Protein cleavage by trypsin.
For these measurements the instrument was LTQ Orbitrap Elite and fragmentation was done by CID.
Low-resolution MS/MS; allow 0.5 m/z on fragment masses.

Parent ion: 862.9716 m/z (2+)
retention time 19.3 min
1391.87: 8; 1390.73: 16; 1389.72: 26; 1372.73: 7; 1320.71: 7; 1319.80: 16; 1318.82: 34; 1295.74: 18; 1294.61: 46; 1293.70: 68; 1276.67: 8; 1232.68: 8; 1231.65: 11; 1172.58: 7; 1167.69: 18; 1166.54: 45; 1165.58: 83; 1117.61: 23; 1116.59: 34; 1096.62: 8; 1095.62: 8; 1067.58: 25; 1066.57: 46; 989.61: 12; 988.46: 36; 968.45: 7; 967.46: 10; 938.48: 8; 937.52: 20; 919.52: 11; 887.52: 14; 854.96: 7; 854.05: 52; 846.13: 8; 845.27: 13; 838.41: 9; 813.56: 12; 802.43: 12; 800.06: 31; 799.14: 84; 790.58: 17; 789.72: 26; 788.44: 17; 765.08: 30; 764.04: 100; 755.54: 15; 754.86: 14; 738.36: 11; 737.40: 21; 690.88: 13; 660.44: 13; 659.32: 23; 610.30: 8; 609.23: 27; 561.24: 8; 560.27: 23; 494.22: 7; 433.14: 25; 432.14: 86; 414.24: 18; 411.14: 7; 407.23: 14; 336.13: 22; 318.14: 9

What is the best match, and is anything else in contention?
VVHASDKTVEVKPGMK [0.99]

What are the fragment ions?
318.14 b3-H2O or y3-NH3, 336.13 b3, 407.23 b4, 414.24 y4-H2O, 432.14 y4, 433.14 y4 isotope, 494.22 b5, 560.27 y5, 561.24 y5 isotope, 609.23 b6, 610.30 b6 isotope, 659.32 y6, 660.44 y6 isotope, 737.40 b7, 738.36 b7 isotope, 754.86 y14-H2O(2+), 764.04 y14(2+), 788.44 y7, 813.56 y15(2+), 838.41 b8, 854.05 prec-H2O(2+), 887.52 y8, 919.52 b9-H2O, 937.52 b9, 938.48 b9 isotope, 988.46 y9, 989.61 y9 isotope, 1066.57 b10, 1067.58 b10 isotope, 1116.59 y10, 1117.61 y10 isotope, 1165.58 b11, 1166.54 b11 isotope, 1231.65 y11, 1232.68 y11 isotope, 1276.67 b12-NH3, 1293.70 b12, 1294.61 b12 isotope, 1318.82 y12, 1319.80 y12 isotope, 1389.72 y13, 1390.73 b13, 1391.87 b13 isotope

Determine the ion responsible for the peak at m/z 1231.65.
That peak, m/z 1231.65, is y11: the last 11 residues (DKTVEVKPGMK), charge 1+.